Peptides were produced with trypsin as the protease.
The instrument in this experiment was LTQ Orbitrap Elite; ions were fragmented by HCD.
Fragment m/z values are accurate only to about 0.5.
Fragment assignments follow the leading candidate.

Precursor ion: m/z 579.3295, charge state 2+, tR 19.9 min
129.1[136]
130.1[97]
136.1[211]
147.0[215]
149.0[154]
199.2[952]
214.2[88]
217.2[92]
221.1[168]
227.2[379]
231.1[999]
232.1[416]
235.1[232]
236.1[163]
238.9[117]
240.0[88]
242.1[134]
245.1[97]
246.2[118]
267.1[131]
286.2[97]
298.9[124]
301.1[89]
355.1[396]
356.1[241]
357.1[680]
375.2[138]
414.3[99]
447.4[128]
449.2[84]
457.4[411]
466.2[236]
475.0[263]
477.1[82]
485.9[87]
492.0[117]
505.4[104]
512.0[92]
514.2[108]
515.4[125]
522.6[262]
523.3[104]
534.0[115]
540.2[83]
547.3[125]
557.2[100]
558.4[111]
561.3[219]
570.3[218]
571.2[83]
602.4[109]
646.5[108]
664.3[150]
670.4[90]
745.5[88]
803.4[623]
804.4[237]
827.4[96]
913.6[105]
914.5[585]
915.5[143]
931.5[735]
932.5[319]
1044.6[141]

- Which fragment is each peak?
  147.0 -> y1 +K; 246.2 -> y2 +V; 375.2 -> y3 +E; 602.4 -> y5 +NL; 803.4 -> y7 +SN; 931.5 -> y8 +Q; 466.2 -> y8 2+; 1044.6 -> y9 +L; 227.2 -> b2 +IL; 355.1 -> b3 +Q; 670.4 -> b6 +SNN; 129.1 -> y1-H2O; 457.4 -> y8-H2O 2+; 199.2 -> a2; 414.3 -> a4; 570.3 -> precursor-H2O 2+; 804.4 -> y7 iso1; 932.5 -> y8 iso1

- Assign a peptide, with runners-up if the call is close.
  {"ILQSNNLEVK": 0.99}